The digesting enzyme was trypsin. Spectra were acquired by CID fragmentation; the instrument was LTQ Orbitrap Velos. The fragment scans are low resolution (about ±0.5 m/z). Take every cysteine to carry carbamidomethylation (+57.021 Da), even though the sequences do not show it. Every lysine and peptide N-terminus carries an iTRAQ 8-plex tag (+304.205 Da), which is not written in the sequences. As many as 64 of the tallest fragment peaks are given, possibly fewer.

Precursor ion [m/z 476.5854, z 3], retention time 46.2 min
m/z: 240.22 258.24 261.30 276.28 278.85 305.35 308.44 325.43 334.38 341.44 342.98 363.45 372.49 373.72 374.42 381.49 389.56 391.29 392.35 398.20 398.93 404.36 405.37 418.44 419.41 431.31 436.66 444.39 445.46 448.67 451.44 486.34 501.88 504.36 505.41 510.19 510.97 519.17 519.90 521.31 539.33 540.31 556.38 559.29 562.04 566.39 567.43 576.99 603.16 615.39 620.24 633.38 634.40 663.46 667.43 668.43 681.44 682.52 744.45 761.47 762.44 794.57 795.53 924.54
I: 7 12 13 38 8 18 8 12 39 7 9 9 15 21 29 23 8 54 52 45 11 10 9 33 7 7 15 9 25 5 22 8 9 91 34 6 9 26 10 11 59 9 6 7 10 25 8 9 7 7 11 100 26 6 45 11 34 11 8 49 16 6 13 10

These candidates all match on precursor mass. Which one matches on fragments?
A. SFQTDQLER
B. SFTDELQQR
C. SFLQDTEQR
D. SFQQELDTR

Option: D; peptide: SFQQELDTR.

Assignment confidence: secure
Peak labels:
y2 276.28
y3 391.29
y4 504.36
y5 633.38
y6 761.47
y6(2+) 381.49
y7(2+) 445.46
b2 539.33
b3 667.43
b3(2+) 334.38
b4 795.53
b4(2+) 398.20
b5 924.54
b7(2+) 576.99
y2-H2O 258.24
y5-H2O 615.39
y6-NH3 744.45
y8(2+) or b6(2+) 519.17
y4 iso1 505.41
b2 iso1 540.31
y5 iso1 634.40
b3 iso1 668.43
y6 iso1 762.44